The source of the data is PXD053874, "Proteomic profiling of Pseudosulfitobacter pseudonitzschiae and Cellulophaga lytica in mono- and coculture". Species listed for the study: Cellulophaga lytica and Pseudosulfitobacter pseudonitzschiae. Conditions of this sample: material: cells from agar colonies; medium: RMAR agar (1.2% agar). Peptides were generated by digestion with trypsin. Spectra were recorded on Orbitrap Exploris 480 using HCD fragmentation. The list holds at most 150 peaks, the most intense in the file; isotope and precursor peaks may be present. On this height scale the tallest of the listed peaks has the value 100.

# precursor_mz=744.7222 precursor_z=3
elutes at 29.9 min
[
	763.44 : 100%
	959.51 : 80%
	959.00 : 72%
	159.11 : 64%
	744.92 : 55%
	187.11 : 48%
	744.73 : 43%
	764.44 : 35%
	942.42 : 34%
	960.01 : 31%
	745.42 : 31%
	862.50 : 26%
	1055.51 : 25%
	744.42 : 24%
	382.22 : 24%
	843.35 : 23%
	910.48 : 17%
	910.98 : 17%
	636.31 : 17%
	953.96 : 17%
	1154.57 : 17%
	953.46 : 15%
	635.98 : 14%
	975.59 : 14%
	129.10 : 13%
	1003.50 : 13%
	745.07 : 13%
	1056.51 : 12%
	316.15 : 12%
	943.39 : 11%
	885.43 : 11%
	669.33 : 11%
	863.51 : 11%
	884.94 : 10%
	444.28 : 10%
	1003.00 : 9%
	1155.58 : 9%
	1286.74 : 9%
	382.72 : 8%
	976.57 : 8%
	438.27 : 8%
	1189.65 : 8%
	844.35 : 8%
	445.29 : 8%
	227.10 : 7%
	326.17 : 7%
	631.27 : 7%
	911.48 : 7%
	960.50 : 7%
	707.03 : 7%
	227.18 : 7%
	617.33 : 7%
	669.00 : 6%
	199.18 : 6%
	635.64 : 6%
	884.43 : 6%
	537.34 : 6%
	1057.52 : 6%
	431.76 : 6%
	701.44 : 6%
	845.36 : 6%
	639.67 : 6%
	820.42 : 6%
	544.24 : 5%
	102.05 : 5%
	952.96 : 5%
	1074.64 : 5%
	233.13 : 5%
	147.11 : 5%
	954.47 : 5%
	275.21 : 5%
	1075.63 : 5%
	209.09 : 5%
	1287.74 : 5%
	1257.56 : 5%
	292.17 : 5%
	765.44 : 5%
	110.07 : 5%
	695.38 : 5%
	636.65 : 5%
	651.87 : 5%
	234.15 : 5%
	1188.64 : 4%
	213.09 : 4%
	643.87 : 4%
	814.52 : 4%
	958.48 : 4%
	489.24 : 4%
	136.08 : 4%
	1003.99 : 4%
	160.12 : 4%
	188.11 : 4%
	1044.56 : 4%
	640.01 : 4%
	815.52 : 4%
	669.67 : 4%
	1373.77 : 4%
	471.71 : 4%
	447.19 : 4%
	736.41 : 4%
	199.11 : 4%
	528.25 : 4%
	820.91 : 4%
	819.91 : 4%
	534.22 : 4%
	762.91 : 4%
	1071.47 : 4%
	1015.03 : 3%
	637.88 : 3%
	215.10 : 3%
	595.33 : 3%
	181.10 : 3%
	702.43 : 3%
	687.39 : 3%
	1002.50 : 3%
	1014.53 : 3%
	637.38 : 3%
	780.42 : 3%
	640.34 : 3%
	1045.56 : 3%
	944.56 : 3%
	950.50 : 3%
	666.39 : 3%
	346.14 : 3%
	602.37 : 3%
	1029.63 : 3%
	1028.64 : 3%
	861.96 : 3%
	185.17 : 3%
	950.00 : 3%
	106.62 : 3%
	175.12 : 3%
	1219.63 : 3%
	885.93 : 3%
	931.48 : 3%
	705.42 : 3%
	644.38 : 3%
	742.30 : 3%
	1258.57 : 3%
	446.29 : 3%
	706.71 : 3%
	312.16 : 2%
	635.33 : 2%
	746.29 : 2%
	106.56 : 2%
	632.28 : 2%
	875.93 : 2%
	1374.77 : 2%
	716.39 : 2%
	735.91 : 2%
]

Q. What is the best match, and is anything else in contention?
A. SVEPPYGESPDVIVPEVYKK
P(correct): 99%

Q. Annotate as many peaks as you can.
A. {"102.05": "Imm-E", "129.10": "y1-H2O", "136.08": "Imm-Y", "147.11": "y1", "159.11": "a2", "160.12": "a2 isotope", "187.11": "b2", "188.11": "b2 isotope", "199.11": "internal EP-CO", "209.09": "internal EP-H2O", "213.09": "internal PD", "215.10": "internal DV", "227.10": "internal EP", "275.21": "y2", "292.17": "internal YK", "312.16": "internal PDV", "316.15": "b3", "326.17": "internal VEP", "382.22": "y6++", "382.72": "y6++ isotope", "431.76": "y7++", "438.27": "y3", "447.19": "internal PYGE", "489.24": "internal PEVY", "534.22": "internal PYGES", "537.34": "y4", "544.24": "internal PPYGE", "617.33": "internal PEVYK", "631.27": "internal PPYGES", "639.67": "y17+++", "640.01": "y17+++ isotope", "640.34": "y17+++ 2nd isotope", "643.87": "y11++", "644.38": "y11++ isotope", "666.39": "y5", "687.39": "y12++", "763.44": "y6", "764.44": "y6 isotope", "765.44": "y6 2nd isotope", "780.42": "y14++", "861.96": "y15++", "862.50": "y7", "863.51": "y7 isotope", "910.48": "y16++", "910.98": "y16++ isotope", "911.48": "y16++ 2nd isotope", "950.00": "y17-H2O++", "950.50": "y17-H2O++ isotope", "959.00": "y17++", "959.51": "y17++ isotope", "960.01": "y17++ 2nd isotope", "960.50": "y17++ 3rd isotope", "975.59": "y8", "1014.53": "y18-H2O++", "1015.03": "y18-H2O++ isotope", "1257.56": "b12", "1258.57": "b12 isotope", "1286.74": "y11", "1287.74": "y11 isotope", "1373.77": "y12", "1374.77": "y12 isotope"}